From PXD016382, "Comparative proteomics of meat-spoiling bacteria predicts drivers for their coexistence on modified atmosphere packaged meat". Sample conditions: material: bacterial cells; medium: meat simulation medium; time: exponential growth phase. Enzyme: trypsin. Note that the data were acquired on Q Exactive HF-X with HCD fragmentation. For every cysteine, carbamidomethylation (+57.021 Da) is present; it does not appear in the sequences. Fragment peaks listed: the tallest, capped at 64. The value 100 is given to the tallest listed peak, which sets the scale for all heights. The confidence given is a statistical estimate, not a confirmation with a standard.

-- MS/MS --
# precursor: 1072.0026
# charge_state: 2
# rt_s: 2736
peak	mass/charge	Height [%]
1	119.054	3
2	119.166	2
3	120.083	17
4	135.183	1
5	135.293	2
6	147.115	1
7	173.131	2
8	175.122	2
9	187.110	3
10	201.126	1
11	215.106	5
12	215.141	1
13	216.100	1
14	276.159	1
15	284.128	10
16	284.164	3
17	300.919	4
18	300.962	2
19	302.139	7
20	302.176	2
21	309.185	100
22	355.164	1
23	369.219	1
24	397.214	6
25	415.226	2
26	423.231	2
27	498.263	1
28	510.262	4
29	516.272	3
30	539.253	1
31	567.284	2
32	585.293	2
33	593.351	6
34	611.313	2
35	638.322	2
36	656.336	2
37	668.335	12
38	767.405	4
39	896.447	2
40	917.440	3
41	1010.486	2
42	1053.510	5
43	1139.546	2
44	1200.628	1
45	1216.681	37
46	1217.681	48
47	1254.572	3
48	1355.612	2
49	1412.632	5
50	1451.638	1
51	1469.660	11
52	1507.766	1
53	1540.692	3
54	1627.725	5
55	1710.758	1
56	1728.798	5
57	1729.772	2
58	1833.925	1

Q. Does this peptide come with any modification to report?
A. No, none to report.

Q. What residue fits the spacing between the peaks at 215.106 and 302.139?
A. The residue mass of serine (S) is 87.032, which matches the gap of 87.033.

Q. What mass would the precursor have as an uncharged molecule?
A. Neutral mass = 2 × (m/z − 1.00728) = 2141.991 Da.

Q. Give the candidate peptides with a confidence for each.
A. DVSITSAGGTDENEVGTSFEK
Chance of being right: 99%

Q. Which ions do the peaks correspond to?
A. 147.115 is y1, 276.159 is y2, 423.231 is y3, 510.262 is y4, 611.313 is y5, 668.335 is y6, 767.405 is y7, 896.447 is y8, 1010.486 is y9, 1139.546 is y10, 1254.572 is y11, 1355.612 is y12, 1412.632 is y13, 1469.660 is y14, 1540.692 is y15, 1627.725 is y16, 1728.798 is y17, 215.106 is b2, 302.139 is b3, 415.226 is b4, 516.272 is b5, 1451.638 is y14-H2O, 1710.758 is y17-H2O, 284.128 is b3-H2O, 397.214 is b4-H2O, 498.263 is b5-H2O, 585.293 is b6-H2O, 656.336 is b7-H2O, 187.110 is a2, 216.100 is internal SAG, 284.164 is internal SIT-H2O, 302.176 is internal SIT, 120.083 is Imm-F